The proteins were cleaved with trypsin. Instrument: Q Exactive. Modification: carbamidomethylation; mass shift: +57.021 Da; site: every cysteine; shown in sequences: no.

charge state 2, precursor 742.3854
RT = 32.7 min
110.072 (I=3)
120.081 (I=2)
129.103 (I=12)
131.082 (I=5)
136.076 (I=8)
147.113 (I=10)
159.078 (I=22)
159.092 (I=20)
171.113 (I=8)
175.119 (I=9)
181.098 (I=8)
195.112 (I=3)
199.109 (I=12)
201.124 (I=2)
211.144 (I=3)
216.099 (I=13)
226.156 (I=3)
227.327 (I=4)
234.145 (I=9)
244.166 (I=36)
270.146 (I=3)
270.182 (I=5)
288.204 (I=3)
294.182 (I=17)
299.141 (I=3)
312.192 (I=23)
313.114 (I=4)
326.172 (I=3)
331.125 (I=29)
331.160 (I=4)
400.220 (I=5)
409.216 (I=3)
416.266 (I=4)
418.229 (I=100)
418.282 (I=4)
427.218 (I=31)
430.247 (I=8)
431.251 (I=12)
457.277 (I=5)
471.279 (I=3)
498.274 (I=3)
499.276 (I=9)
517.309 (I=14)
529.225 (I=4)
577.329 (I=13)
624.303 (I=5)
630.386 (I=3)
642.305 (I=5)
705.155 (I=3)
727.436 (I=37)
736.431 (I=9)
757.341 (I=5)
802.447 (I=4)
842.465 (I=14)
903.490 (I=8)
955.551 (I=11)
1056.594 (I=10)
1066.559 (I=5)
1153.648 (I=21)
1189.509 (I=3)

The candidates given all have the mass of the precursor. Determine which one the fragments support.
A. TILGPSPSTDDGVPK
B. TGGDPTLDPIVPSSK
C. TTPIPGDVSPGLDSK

Pick B, TGGDPTLDPIVPSSK. b and y ions matched: 2 for A, 17 for B and 2 for C.

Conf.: 99%
Ion assignments: y4 418.229 | y7 727.436 | internal DPTL 427.218 | b4 331.125 | internal PTL 312.192 | b2 159.078 | y11 1153.648 | internal PTL-H2O 294.182 | y8 842.465 | y11++ 577.329 | b3 216.099 | internal PT 199.109 | y1-H2O 129.103 | y9 955.551 | y1 147.113 | y10 1056.594 | y2 234.145 | internal PT-H2O 181.098 | internal PT-CO 171.113 | y4-H2O 400.220 | b7 642.305 | b7-H2O 624.303 | a2 131.082 | b11 1066.559 | b8 757.341 | b6 529.225 | b4-H2O 313.114 | internal LDP 326.172 | y6 630.386 | internal PI 211.144